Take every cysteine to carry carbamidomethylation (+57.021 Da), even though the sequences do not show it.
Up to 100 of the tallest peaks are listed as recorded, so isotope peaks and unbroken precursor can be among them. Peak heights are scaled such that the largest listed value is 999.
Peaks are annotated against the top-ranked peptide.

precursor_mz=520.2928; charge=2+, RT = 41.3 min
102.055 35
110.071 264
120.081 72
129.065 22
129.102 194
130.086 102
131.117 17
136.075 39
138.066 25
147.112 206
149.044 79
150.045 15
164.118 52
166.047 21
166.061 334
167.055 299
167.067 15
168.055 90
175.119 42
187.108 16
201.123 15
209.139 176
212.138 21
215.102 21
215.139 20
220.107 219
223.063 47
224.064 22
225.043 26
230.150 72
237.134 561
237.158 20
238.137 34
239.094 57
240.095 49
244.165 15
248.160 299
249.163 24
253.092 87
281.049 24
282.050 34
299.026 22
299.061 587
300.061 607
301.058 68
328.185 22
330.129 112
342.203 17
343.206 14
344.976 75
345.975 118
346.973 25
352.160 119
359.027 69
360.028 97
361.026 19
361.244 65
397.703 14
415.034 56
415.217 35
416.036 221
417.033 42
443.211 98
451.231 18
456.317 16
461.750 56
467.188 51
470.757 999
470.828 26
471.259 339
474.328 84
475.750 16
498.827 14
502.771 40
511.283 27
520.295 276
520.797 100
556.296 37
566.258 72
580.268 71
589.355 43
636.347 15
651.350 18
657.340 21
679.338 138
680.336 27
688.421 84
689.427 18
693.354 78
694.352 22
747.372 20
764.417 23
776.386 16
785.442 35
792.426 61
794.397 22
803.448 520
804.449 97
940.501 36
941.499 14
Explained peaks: 147.112 -> y1 +K; 248.160 -> y2 +T; 361.244 -> y3 +L; 474.328 -> y4 +L; 589.355 -> y5 +D; 688.421 -> y6 +V; 803.448 -> y7 +D; 940.501 -> y8 +H; 470.757 -> y8(2+); 237.134 -> b2 +VH; 352.160 -> b3 +D; 451.231 -> b4 +V; 566.258 -> b5 +D; 679.338 -> b6 +L; 792.426 -> b7 +L; 129.102 -> y1-18; 130.086 -> y1-17; 230.150 -> y2-18; 456.317 -> y4-18; 785.442 -> y7-18; 461.750 -> y8-18(2+); 209.139 -> a2; 511.283 -> precursor-18(2+); 520.295 -> precursor(2+); 187.108 -> internal DV-28; 215.102 -> internal DV; 215.139 -> internal LT; 253.092 -> internal HD; 328.185 -> internal VDL; 330.129 -> internal DVD; 342.203 -> internal DLL; 443.211 -> internal DVDL; 467.188 -> internal HDVD; 110.071 -> immonium H; 238.137 -> b2 M+1; 249.163 -> y2 M+1; 471.259 -> y8(2+) M+1; 520.797 -> precursor(2+) M+1; 680.336 -> b6 M+1; 689.427 -> y6 M+1; 804.449 -> y7 M+1; 941.499 -> y8 M+1
Interpretation: VHDVDLLTK
Conf.: confident, 99%
Mods: none
Precursor error: +0.1 ppm
Explained intensity: 57%
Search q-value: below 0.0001
Neutral mass: 1038.571 Da

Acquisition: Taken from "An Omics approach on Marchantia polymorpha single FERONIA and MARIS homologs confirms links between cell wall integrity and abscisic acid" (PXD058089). The analysed material came from Marchantia polymorpha. Sample details: run type: fraction series; material: thallus with rhizoids; pooled conditions: Tak-1, Tak-2, Mpfer-1, Mpmri-1; extract: strong cation exchange fractionation; fraction: SCX fraction 8. enzyme=trypsin. Mass spectrometer Q Exactive Plus, fragmentation HCD.